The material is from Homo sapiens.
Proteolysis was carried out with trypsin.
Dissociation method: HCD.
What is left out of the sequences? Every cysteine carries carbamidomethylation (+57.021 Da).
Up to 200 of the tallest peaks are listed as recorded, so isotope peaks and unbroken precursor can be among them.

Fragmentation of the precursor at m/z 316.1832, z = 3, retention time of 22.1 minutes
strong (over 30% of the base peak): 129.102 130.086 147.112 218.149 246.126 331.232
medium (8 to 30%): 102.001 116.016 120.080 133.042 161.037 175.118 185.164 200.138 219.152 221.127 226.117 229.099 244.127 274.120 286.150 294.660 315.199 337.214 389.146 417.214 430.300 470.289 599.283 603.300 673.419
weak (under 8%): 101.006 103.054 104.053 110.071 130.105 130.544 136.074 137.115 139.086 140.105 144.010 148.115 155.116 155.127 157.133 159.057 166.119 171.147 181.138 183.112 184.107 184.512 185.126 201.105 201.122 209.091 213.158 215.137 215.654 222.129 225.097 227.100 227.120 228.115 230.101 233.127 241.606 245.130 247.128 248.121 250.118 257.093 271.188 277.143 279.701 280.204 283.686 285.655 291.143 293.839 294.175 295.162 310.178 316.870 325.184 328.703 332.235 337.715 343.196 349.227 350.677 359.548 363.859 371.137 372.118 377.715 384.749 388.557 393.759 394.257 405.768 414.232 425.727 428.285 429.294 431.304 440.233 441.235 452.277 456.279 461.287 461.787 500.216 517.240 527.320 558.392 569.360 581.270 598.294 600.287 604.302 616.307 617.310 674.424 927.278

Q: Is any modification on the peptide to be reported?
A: No reportable modification.

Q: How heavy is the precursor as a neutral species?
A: First m/z − 1.00728, then × 3: 945.528 Da.

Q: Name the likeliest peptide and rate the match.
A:
1. CIDKVIAK, probability 0.99

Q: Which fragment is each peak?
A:
- y1-18, 129.102
- y1-17, 130.086
- y1-18+i, 130.105
- a1, 133.042
- y1, 147.112
- y1+i, 148.115
- IA-28 internal, 157.133
- y3^2, 166.119
- IA internal, 185.126
- VI-28 internal, 185.164
- y2-18, 200.138
- y2-17, 201.122
- VI internal, 213.158
- y4^2, 215.654
- y2, 218.149
- y2+i, 219.152
- DK internal, 244.127
- DK internal+i, 245.130
- a2, 246.126
- a2+i, 247.128
- b4-18^2, 250.118
- y5-17^2, 271.188
- b2, 274.120
- y5^2, 279.701
- y5^2+i, 280.204
- precursor-18^3, 310.178
- y6-17^2, 328.703
- y3, 331.232
- y3+i, 332.235
- y6^2, 337.214
- y6^2+i, 337.715
- DKV internal, 343.196
- b3-18, 371.137
- y7-18^2, 384.749
- b3, 389.146
- y7^2, 393.759
- y4, 430.300
- y4+i, 431.304
- IDKV internal, 456.279
- b4-17, 500.216
- b4, 517.240
- y5, 558.392
- b5-18, 598.294
- b5-17, 599.283
- b5-17+i, 600.287
- b5, 616.307
- b5+i, 617.310
- y6, 673.419
- y6+i, 674.424

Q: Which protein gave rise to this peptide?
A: Protein kinase C theta type (PRKCQ, Q04759), residues 201 to 208.